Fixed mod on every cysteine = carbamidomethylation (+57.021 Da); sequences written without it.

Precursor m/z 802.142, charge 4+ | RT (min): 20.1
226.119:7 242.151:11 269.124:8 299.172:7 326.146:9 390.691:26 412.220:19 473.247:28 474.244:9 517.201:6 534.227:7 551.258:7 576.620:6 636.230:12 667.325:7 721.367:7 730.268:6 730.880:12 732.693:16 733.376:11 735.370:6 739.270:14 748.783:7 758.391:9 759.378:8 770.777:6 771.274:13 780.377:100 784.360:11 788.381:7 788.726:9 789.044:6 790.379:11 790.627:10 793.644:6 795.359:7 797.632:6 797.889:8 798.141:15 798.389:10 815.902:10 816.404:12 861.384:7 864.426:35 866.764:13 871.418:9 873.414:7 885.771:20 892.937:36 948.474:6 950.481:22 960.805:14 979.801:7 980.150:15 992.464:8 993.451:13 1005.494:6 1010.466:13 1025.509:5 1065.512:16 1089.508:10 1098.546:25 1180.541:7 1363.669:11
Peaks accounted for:
473.247: y4
667.325: y6 +GH
780.377: y7 +P[Oxidation]
390.691: y7(2+)
950.481: y9 +GL
1065.512: y10 +D
1363.669: y13 +P[Oxidation]GK
759.378: y15(2+) +GP
815.902: y16(2+) +P[Oxidation]
864.426: y17(2+) +P
576.620: y17(3+)
892.937: y18(2+) +G
1098.546: y22(2+)
732.693: y22(3+)
866.764: y26(3+)
885.771: y27(3+) +G
960.805: y29(3+) +PQ
979.801: y30(3+) +G
269.124: b3 +GPN
326.146: b4 +G
551.258: b6 +PQ
1010.466: b11
1180.541: b13 +P[Oxidation]G
788.381: b17(2+)
873.414: b19(2+) +P[Oxidation]G
948.474: y19-17(2+)
534.227: b6-17
992.464: b11-18
993.451: b11-17
797.632: p-18(4+)
797.889: p-17(4+)
226.119: internal PQ
242.151: internal P[Oxidation]K
299.172: internal GP[Oxidation]K
412.220: internal P[Oxidation]GP[Oxidation]K
798.141: p-17(4+) isotope
798.389: p-17(4+) 2nd isotope
816.404: y16(2+) isotope
Shortlist:
- GPNGPQGPTGFP[Oxidation]GP[Oxidation]KGPP[Oxidation]GPP[Oxidation]GKDGLP[Oxidation]GHP[Oxidation]GQR | 70%
- none of these | 30%
Observed mass: 3204.539 Da

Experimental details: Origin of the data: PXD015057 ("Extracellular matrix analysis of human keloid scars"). The sample was prepared from Homo sapiens. Sample conditions: material: dermis (de-epithelialized skin); extract: 4 M guanidine hydrochloride (integral ECM fraction). Enzymatic digestion was performed using trypsin. Acquisition instrument: Q Exactive.